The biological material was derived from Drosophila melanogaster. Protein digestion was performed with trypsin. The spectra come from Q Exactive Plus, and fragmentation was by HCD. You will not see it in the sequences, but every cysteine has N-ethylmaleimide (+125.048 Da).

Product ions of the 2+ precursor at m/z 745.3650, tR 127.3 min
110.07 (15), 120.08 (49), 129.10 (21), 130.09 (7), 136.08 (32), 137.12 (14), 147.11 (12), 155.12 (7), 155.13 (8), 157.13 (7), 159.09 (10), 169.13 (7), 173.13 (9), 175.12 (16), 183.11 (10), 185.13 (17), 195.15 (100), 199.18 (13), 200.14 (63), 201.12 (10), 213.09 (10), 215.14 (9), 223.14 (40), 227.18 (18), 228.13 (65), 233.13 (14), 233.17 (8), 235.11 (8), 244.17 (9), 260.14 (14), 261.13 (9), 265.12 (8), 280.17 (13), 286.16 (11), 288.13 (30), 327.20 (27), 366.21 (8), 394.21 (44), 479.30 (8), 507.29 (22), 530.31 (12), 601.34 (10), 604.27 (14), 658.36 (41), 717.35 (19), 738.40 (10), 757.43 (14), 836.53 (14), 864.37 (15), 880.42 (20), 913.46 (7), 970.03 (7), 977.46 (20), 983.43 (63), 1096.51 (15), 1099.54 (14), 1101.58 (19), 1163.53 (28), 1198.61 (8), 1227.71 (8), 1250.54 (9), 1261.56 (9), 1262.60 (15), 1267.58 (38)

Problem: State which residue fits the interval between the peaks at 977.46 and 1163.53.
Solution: That is a gap of 186.07, so it matches tryptophan (W) (residue mass 186.08).

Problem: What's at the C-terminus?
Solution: Arginine (R).

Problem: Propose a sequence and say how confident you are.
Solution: NIVWLM(+15.99)SNLCR (90%)

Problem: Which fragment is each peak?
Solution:
immonium W 159.09
y1+ 175.12
a2+ 200.14
b2+ 228.13
b3+ 327.20
y6+ 864.37
y7-CH4SO+ 913.46
y7+ 977.46
y8-CH4SO+ 1099.54
y8+ 1163.53
y9-CH4SO+ 1198.61
y9+ 1262.60

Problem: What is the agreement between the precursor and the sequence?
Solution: m/z calculated: 745.3681. Resulting error: -4.2 ppm.

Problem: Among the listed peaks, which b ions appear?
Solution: b2 and b3.

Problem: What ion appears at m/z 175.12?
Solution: The annotation at m/z 175.12 is y1+, which stands for the last residue (R), charge 1+.

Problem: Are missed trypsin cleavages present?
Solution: Missed sites: 0.